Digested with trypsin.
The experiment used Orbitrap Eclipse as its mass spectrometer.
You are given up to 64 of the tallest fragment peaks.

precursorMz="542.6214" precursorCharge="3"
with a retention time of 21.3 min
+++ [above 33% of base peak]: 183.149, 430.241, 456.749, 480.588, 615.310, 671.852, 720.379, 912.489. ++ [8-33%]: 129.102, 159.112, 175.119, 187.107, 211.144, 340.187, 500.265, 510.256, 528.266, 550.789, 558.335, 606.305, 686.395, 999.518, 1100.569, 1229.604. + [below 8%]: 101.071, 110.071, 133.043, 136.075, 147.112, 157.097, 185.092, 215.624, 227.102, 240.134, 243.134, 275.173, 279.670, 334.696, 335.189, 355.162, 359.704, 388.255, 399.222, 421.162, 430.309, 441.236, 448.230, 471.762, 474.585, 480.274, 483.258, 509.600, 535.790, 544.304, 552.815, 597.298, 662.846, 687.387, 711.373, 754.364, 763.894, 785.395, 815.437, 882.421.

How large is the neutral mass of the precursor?
Taking the proton mass 1.00728 off the m/z and then multiplying by 3 gives 1624.842 Da.

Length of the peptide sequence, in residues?
15 residues.

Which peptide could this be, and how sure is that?
VSPLETSPEQKPASR [almost certain, 99%]

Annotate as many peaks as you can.
imm(Q) at 101.071 | internal SP-CO at 157.097 | a2 at 159.112 | y1 at 175.119 | internal PL-CO at 183.149 | internal SP at 185.092 | b2 at 187.107 | internal PL at 211.144 | y4++ at 215.624 | internal PE at 227.102 | internal LE at 243.134 | y5++ at 279.670 | y6-H2O++ at 334.696 | y6-NH3++ at 335.189 | internal PLE at 340.187 | internal PEQ at 355.162 | y4 at 430.241 | internal PLET at 441.236 | y8++ at 456.749 | y13+++ at 480.588 | internal PEQK at 483.258 | y9++ at 500.265 | y14+++ at 509.600 | internal PLETS at 528.266 | y10++ at 550.789 | y5 at 558.335 | y11-H2O++ at 606.305 | y11++ at 615.310 | y12-H2O++ at 662.846 | y12++ at 671.852 | y6 at 686.395 | y13-H2O++ at 711.373 | y13++ at 720.379 | y14++ at 763.894 | y7 at 815.437 | y8 at 912.489 | y9 at 999.518 | y10 at 1100.569 | y11 at 1229.604